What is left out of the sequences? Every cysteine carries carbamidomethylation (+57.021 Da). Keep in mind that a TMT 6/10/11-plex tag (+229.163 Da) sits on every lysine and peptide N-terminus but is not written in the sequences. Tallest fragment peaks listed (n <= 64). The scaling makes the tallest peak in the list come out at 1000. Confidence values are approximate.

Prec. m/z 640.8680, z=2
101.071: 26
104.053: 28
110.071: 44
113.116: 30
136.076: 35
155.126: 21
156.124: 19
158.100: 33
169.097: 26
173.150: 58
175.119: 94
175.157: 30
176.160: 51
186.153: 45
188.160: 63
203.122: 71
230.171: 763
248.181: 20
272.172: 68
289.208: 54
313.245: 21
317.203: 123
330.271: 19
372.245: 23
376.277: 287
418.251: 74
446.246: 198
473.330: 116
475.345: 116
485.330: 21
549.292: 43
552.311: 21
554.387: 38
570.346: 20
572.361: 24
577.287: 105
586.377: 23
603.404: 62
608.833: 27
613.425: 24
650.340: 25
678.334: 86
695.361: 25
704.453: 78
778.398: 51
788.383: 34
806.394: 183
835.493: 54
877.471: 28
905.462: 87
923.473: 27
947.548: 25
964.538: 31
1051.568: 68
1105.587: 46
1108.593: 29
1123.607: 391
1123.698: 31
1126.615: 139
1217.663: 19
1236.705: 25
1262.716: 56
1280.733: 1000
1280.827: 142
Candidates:
  SEMTQVK (very high, 99%)
Modified residues: only the fixed ones | Monoisotopic mass: 1279.7212 Da | From protein: Sulfite oxidase, mitochondrial (SUOX, P51687) | Residues: 270-276
Peak identities:
101.071: 26 (imm(Q))
104.053: 28 (imm(M))
110.071: 44 (n/a)
113.116: 30 (n/a)
136.076: 35 (n/a)
155.126: 21 (n/a)
156.124: 19 (n/a)
158.100: 33 (n/a)
169.097: 26 (n/a)
173.150: 58 (n/a)
175.119: 94 (n/a)
175.157: 30 (n/a)
176.160: 51 (n/a)
186.153: 45 (n/a)
188.160: 63 (n/a)
203.122: 71 (n/a)
230.171: 763 (whole tag)
248.181: 20 (n/a)
272.172: 68 (n/a)
289.208: 54 (a1)
313.245: 21 (n/a)
317.203: 123 (b1)
330.271: 19 (n/a)
372.245: 23 (n/a)
376.277: 287 (y1)
418.251: 74 (y5++)
446.246: 198 (b2)
473.330: 116 (n/a)
475.345: 116 (y2)
485.330: 21 (n/a)
549.292: 43 (a3)
552.311: 21 (n/a)
554.387: 38 (n/a)
570.346: 20 (n/a)
572.361: 24 (n/a)
577.287: 105 (b3)
586.377: 23 (y3-NH3)
603.404: 62 (y3)
608.833: 27 (n/a)
613.425: 24 (n/a)
650.340: 25 (a4)
678.334: 86 (b4)
695.361: 25 (n/a)
704.453: 78 (y4)
778.398: 51 (a5)
788.383: 34 (b5-H2O)
806.394: 183 (b5)
835.493: 54 (y5)
877.471: 28 (a6)
905.462: 87 (b6)
923.473: 27 (n/a)
947.548: 25 (n/a)
964.538: 31 (y6)
1051.568: 68 (n/a)
1105.587: 46 (n/a)
1108.593: 29 (n/a)
1123.607: 391 (n/a)
1123.698: 31 (n/a)
1126.615: 139 (n/a)
1217.663: 19 (n/a)
1236.705: 25 (n/a)
1262.716: 56 (n/a)
1280.733: 1000 (p)
1280.827: 142 (n/a)

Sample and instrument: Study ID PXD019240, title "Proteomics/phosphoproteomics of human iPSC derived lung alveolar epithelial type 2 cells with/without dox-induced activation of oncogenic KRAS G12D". Taxonomy: Homo sapiens. Sample details: strain: iPSC line with NKX2-1 GFP and SFTPC tdTomato reporters; material: iPSC-derived alveolar epithelial type 2 cells; genotype: doxycycline-inducible KRAS G12D in AAVS1; extract: whole proteome; tmt mix: doxycycline vs vehicle. Digested with trypsin. The instrument in this experiment was Q Exactive HF-X. Multiply charged fragments may be listed at their singly charged m/z, since the data were charge-deconvoluted.